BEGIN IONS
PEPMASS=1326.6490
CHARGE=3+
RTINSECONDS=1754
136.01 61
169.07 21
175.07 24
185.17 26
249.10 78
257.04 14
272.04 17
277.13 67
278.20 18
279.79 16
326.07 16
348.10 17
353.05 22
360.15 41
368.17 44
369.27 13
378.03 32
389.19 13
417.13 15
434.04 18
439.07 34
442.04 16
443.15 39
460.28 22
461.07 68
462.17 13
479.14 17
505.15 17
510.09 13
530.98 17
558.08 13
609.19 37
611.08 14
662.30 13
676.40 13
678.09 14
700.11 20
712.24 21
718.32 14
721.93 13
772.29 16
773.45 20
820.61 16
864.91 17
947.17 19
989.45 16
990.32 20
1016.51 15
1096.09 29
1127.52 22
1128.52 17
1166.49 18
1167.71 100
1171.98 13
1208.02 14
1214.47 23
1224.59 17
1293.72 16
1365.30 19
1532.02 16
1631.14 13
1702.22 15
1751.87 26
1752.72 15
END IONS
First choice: YLTTPAAQAAVYAASSASSQQAISNAVNDHGPNNFATIR (90%)
PTMs: none; Elemental formula: C171H265N51O59; Calculated mass: 3976.9304 Da; Error: -1.3 ppm; Matched intensity: 47%; Cleavages seen: 12 of 38; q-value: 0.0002; Observed mass: 3976.925 Da
Annotated peaks:
175.07 y1
389.19 y3
460.28 y4
989.45 y9
820.61 y15(2+)
1127.52 y21(2+)
1293.72 y25(2+)
1631.14 y32(2+)
1702.22 y34(2+)
1167.71 y35(3+)
277.13 b2
378.03 b3
479.14 b4
718.32 b7
443.15 y4-17
1224.59 y11-17
360.15 b3-18
461.07 b4-18
249.10 a2
136.01 imm(Y)
462.17 b4-18 13C

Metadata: Species in the dataset: Drosophila melanogaster and Homo sapiens. Sample details: strain: S2. The protease here was trypsin. For these measurements the instrument was Orbitrap Fusion. Fragment tolerance: 0.5 m/z.